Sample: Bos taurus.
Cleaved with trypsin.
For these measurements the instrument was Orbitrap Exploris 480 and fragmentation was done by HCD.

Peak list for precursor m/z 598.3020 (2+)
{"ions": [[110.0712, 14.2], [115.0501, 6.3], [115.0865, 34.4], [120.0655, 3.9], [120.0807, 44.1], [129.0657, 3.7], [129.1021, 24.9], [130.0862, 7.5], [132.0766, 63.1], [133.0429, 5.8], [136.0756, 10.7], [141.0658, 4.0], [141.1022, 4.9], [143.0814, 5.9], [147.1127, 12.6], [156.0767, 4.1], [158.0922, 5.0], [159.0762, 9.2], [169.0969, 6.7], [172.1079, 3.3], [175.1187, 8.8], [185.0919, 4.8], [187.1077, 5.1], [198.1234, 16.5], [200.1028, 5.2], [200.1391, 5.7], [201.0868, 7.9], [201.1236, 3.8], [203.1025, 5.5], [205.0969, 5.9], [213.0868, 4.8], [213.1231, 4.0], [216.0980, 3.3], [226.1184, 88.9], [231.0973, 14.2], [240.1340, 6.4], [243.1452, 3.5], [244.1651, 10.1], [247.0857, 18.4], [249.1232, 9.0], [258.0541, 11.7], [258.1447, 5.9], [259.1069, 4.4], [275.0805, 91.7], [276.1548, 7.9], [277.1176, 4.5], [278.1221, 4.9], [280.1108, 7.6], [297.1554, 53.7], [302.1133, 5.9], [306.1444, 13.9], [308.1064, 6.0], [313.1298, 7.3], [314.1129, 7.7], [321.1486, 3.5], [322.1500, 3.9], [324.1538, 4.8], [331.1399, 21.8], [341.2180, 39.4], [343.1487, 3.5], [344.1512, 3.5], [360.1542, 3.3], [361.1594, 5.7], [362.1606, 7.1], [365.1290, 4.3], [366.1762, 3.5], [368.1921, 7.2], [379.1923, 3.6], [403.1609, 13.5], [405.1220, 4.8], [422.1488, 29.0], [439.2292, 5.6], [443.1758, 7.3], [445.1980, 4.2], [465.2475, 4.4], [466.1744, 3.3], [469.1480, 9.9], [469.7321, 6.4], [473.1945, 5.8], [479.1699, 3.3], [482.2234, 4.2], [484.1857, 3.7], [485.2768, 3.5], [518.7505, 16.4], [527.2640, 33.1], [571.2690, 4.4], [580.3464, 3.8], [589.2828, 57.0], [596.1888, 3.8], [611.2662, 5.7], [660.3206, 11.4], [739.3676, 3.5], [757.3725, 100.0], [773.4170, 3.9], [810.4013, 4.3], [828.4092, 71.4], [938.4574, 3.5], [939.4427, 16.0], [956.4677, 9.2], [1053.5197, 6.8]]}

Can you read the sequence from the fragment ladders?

The precursor ion at m/z 598.3020 carries charge 2+, so its neutral mass is 1194.589 Da.

y ladder (C-terminus first), start = water + proton (19.018):
y1 147.1127: +128.0949 = K
y2 276.1548: +129.0421 = E
y 589.2828: +313.1280 = residues left unassigned
y 660.3206: +71.0378 = A
y 757.3725: +97.0519 = P
y 828.4092: +71.0367 = A
y 956.4677: +128.0585 = Q
y 1053.5197: +97.0520 = P
The gap from the last y ion to the whole peptide (MH+) is 142.08, which corresponds to perhaps A + A

b ladder as read from the N-terminus, with a proton (1.007) as the base:
b2 143.0814: +142.0741 = perhaps A + A
b3 240.1340: +97.0526 = P
b4 368.1921: +128.0581 = Q
b5 439.2292: +71.0371 = A

These steps get as far as (142.0741 Da)PQAPA(313.1280 Da)EK, leaving the gaps open.

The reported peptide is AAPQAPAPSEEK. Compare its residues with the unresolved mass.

Gap 142.0741 -> AA (142.074)
Gap 313.1280 -> PSE (313.127)
Its calculated mass is 1194.588 Da, and the precursor gives 1194.589.

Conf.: 99%
Ions assigned:
- 147.1127: y1
- 276.1548: y2
- 589.2828: y5
- 660.3206: y6
- 757.3725: y7
- 379.1923: y7²⁺
- 828.4092: y8
- 956.4677: y9
- 1053.5197: y10
- 527.2640: y10²⁺
- 143.0814: b2
- 240.1340: b3
- 368.1921: b4
- 439.2292: b5
- 129.1021: y1-H2O
- 130.0862: y1-NH3
- 258.1447: y2-H2O
- 571.2690: y5-H2O
- 322.1500: y6-NH3²⁺
- 739.3676: y7-H2O
- 810.4013: y8-H2O
- 938.4574: y9-H2O
- 939.4427: y9-NH3
- 469.7321: y9-H2O²⁺
- 518.7505: y10-NH3²⁺
- 115.0865: a2
- 297.1554: int. APQ
- 443.1758: int. PSEE
- 465.2475: int. PQAPA
- 482.2234: int. PAPSE
- 611.2662: int. PAPSEE